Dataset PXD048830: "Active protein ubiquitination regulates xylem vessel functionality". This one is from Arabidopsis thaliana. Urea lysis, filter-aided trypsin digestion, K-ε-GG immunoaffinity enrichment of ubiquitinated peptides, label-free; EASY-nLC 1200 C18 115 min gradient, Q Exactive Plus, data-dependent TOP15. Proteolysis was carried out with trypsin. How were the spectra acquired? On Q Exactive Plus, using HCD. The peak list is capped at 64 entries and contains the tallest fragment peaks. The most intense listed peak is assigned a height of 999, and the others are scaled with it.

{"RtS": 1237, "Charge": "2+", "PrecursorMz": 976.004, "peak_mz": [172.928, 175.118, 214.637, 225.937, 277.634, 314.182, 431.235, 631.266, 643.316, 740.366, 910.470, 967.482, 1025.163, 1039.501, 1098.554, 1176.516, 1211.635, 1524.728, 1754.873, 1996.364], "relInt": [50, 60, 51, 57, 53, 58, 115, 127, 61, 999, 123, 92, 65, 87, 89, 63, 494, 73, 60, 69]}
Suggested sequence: AK(gg)IQDK(gg)EGIPPDQQR
Assignment confidence: low
Measured neutral mass: 1949.993 Da
Fragment assignments: y6 740.366, b9 1211.635, y8 910.470, y3 431.235, parent-NH3 2+ 967.482, b8 1098.554, y12 1524.728, y5 643.316, y1 175.118, b2 314.182